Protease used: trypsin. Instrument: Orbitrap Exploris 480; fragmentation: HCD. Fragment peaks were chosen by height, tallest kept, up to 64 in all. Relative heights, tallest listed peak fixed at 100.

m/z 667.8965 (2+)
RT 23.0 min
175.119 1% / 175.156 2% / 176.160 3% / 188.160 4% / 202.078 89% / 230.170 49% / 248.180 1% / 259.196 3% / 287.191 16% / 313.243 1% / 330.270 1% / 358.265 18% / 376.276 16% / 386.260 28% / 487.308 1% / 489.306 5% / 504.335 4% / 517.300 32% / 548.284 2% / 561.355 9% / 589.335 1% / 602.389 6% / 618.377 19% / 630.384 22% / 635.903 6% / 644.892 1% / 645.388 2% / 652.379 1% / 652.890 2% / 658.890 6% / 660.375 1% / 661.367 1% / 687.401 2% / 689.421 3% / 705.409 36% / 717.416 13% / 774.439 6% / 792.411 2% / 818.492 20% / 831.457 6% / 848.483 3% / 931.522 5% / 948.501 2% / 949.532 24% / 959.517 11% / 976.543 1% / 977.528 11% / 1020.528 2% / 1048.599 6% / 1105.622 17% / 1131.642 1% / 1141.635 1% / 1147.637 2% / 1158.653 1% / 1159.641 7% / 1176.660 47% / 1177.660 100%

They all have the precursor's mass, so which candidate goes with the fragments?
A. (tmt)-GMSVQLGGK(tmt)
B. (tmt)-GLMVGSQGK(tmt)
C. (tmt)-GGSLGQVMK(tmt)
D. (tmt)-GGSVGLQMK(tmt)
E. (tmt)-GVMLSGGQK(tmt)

The answer is (tmt)-GVMLSGGQK(tmt), option E. Totals of matched b and y ions: 4 for A, 9 for B, 4 for C, 4 for D and 16 for E.

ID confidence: 99%
Ions assigned: y1 at 376.276, y2 at 504.335, y3 at 561.355, y4 at 618.377, y5 at 705.409, y6 at 818.492, y7 at 949.532, y8 at 1048.599, b1 at 287.191, b2 at 386.260, b3 at 517.300, b4 at 630.384, b5 at 717.416, b6 at 774.439, b7 at 831.457, b8 at 959.517, y2-NH3 at 487.308, y5-H2O at 687.401, y7-H2O at 931.522, a1 at 259.196, a2 at 358.265, a3 at 489.306, a4 at 602.389, a5 at 689.421, prec-H2O^2+ at 658.890, intact tag at 230.170